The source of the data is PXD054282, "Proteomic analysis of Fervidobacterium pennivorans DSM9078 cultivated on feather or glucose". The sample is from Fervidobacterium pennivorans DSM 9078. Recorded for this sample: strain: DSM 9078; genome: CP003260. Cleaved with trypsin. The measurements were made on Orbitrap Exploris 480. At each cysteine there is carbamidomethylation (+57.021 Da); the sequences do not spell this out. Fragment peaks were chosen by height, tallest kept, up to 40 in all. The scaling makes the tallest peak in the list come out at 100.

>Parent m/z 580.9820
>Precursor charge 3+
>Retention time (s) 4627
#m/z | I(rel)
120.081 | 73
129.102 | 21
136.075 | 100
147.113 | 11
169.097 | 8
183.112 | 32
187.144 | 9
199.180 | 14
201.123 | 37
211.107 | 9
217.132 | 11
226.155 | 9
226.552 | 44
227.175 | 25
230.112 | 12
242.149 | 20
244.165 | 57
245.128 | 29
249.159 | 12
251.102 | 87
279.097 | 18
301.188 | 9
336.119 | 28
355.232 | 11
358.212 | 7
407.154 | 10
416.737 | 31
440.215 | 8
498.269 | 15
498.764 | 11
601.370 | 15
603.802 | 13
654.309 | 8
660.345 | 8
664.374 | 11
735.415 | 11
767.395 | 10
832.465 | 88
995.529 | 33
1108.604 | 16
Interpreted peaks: {"immonium Y": 136.075, "y7": 832.465, "a2": 251.102, "y8": 995.529, "y7++": 416.737, "b3": 336.119, "LL internal": 227.175, "GAL internal": 242.149, "b2": 279.097, "y9": 1108.604, "y8++": 498.269, "LL-CO internal": 199.180, "y5": 664.374, "y6": 735.415, "GALL internal": 355.232, "b4": 407.154, "KP internal": 226.155, "PA internal": 169.097}
Putative peptide: DYGALLLYPAYTKPR
Est. probability: 99%
Modified residues: none
Monoisotopic mass: 1739.9247 Da
From protein: Cellobiose phosphorylase (Ferpe_0816, H9UBN9)
Organism: Fervidobacterium pennivorans
Measured neutral mass: 1739.924 Da
Order not fixed by the main ion series: D1-Y2, Y11-R15